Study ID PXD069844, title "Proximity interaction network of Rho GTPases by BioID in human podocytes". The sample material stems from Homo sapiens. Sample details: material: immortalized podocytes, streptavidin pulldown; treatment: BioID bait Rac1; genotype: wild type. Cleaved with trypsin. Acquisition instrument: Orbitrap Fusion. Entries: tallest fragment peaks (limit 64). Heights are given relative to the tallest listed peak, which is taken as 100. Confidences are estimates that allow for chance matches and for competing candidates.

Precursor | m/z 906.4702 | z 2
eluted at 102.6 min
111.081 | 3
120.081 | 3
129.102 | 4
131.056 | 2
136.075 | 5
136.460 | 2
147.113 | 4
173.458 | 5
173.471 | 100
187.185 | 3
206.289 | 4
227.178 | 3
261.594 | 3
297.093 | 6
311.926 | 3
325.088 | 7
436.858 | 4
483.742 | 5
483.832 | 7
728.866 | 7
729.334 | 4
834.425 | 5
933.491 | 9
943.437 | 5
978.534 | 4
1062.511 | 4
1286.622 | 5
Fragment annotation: y8 (834.43), y9 (933.49), y10 (1062.51), y12 (1286.62), y14^2+ (728.87), b2 (227.18), b9 (978.53)
Interpretation: LIEGLSHEVIVSAAC(cm)GR, probability 90%
Theoretical neutral mass: 1810.9247 Da
Precursor mass error: +0.6 ppm
Intensity explained: 18%
Bond coverage: 6 of 16
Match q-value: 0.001
From protein: Protein RCC2 (RCC2, Q9P258)
Residues: 195-211
Taxon: Homo sapiens
Neutral mass: 1810.926 Da
Stretches of unproven order: G4-L5, S6-H7, I10-R17